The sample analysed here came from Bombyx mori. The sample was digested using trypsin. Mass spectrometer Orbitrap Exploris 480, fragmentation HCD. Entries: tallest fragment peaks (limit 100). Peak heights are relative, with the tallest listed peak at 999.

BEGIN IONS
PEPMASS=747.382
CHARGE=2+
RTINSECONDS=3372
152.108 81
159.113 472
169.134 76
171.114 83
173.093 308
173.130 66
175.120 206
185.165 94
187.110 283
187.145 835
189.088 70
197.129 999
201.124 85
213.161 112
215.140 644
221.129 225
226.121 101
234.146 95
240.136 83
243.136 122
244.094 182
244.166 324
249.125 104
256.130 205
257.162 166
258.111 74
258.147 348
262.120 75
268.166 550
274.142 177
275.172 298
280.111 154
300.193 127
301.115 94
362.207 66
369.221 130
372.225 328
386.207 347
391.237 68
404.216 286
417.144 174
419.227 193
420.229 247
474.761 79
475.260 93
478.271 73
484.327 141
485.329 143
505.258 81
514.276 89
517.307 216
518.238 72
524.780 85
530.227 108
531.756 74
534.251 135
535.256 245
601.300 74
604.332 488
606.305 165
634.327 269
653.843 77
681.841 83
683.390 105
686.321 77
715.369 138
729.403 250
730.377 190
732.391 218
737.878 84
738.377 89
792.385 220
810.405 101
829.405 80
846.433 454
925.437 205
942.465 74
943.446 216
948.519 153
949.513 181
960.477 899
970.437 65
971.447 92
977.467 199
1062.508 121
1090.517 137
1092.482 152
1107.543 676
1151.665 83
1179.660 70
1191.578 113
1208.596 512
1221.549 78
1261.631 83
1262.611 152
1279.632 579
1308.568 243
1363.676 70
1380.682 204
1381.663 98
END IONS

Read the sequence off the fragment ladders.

From precursor m/z 747.382 and charge 2+, the neutral mass comes to 1492.749 Da.

Starting from water plus a proton (19.018), the y series reads from the C-terminus:
y2 275.172: +256.154 = a gap that could be K + Q
y3 404.216: +129.044 = E
y5 604.332: +200.116 = a gap that could be L/I + S, or T + V
y6 732.391: +128.059 = Q
y7 846.433: +114.042 = N
y8 960.477: +114.044 = N
y9 1107.543: +147.066 = F
y10 1208.596: +101.053 = T
y11 1279.632: +71.036 = A
y12 1380.682: +101.050 = T
From the final y ion to the full peptide (MH+): 113.07 = L/I

b ions, from the N-terminus, starting at a proton (1.007):
b2 215.140: +214.133 = a gap that could be L/I + T
b? 977.467: +762.327 = an unassigned stretch

Between the cleavages of b 977.467 and y 604.332, by the precursor mass: 87.04 = S
Between the cleavages of b 977.467 and y 404.216, by the precursor mass: 113.08 = L/I

These singly charged ions give only part of the sequence: LTATFNNQSLE(256.154 Da). L is written for L/I.

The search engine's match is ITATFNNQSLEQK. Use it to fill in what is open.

256.154: QK, 256.154 by calculation
Its calculated mass is 1492.752 Da, and the precursor gives 1492.749.

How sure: 99%
Explained peaks:
197.129 → b2-H2O
960.477 → y8
187.145 → a2
1107.543 → y9
215.140 → b2
1279.632 → y11
268.166 → b3-H2O
1208.596 → y10
604.332 → y5
846.433 → y7
258.147 → y2-NH3
386.207 → y3-H2O
173.093 → int(TA)
275.172 → y2
404.216 → y3
221.129 → int(TF-CO)
732.391 → y6
943.446 → y8-NH3
256.130 → int(TAT-H2O)
1380.682 → y12
977.467 → b9
274.142 → int(TAT)
257.162 → y2-H2O
1262.611 → y11-NH3
715.369 → y6-NH3
1090.517 → y9-NH3
243.136 → int(LE)
1191.578 → y10-NH3
249.125 → int(TF)
738.377 → parent-H2O 2+
201.124 → int(SL)
1261.631 → y11-H2O
681.841 → y12-H2O 2+
829.405 → y7-NH3
262.120 → int(FN)
258.111 → int(EQ)
942.465 → y8-H2O
173.130 → int(SL-CO)